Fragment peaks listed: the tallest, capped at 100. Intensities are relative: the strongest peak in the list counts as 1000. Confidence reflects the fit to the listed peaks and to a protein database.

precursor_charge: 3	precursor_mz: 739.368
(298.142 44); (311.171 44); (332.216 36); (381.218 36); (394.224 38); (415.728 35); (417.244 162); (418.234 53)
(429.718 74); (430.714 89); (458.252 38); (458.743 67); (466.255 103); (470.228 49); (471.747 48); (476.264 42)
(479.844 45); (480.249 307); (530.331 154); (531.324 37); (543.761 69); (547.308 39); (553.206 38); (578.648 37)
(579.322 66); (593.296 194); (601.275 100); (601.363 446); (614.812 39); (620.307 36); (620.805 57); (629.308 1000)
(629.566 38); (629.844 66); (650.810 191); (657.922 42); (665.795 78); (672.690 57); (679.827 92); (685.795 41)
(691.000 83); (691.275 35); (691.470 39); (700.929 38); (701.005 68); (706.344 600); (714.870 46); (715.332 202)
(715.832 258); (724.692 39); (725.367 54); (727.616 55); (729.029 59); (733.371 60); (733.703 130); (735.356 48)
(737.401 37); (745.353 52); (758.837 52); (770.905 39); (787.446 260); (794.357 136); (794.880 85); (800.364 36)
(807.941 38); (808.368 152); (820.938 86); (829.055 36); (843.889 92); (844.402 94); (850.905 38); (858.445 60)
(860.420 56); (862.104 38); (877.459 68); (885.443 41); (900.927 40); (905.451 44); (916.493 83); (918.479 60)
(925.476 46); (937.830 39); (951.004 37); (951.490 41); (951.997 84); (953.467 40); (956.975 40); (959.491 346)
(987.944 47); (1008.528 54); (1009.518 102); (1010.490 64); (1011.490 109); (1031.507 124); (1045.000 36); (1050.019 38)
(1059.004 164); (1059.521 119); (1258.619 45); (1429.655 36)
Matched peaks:
311.171: b3
394.224: y6(2+)
417.244: y3
458.743: y7(2+)
480.249: b8(2+)
530.331: y4
593.296: b10(2+)
601.363: y5
620.307: y10-H2O(2+)
629.308: y10(2+)
650.810: b11(2+)
679.827: y11(2+)
706.344: y17(3+)
715.332: b12(2+)
715.832: b12(2+) iso1
733.371: precursor-H2O(3+)
733.703: precursor-NH3(3+)
745.353: b6
787.446: y6
808.368: b13(2+)
843.889: b14(2+)
858.445: b7
916.493: y7
953.467: y15(2+)
956.975: b16(2+)
959.491: b8
1010.490: y16(2+)
1031.507: y8
1050.019: y17-H2O(2+)
1059.004: y17(2+)
1429.655: b12
Ranked matches:
1. VPNYRDLTPEDEWALLER (99%)
Elemental formula: C99H150N26O32 | Calculated monoisotopic mass: 2215.0909 Da | Explained intensity: 59% | Bonds covered: 13 of 17 | Stretches of unproven order: Y4-D6, P9-E10, E17-R18

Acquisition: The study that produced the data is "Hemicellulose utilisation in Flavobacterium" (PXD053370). Sample species: Flavobacterium sp. F52. Conditions of this sample: strain: DSM2064 (UW101); material: whole cells; medium: minimal A medium with glucose. Digestion: trypsin. Instrument | Orbitrap Fusion.